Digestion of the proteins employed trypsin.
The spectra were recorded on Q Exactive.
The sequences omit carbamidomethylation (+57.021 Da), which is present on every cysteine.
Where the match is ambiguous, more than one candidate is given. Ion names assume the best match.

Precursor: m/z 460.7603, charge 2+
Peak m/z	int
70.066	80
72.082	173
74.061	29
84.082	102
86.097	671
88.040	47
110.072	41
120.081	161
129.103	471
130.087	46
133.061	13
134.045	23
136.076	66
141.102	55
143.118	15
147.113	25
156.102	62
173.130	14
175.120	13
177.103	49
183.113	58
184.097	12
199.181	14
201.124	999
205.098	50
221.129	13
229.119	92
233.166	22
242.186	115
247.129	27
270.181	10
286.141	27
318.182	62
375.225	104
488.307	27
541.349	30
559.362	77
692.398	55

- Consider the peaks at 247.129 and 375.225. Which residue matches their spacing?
  The residue matching the gap of 128.096 is lysine (K), residue mass 128.095.

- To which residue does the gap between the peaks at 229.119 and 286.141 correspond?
  The gap equals 57.022 and corresponds to glycine (G), which has a residue mass of 57.021.

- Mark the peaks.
  134.045 is y1 +D, 247.129 is y2 +L, 375.225 is y3 +K, 488.307 is y4 +I, 692.398 is y6 +GF, 229.119 is b2 +DI, 286.141 is b3 +G, 88.040 is a1, 201.124 is a2, 177.103 is internal-GF-CO, 205.098 is internal-GF, 242.186 is internal-IK, 318.182 is internal-IGF, 84.082 is imm K-NH3, 86.097 is imm L/I, 120.081 is imm F

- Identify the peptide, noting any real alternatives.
  DIGFIKLD
Est. probability: 99%
Runners-up: n/a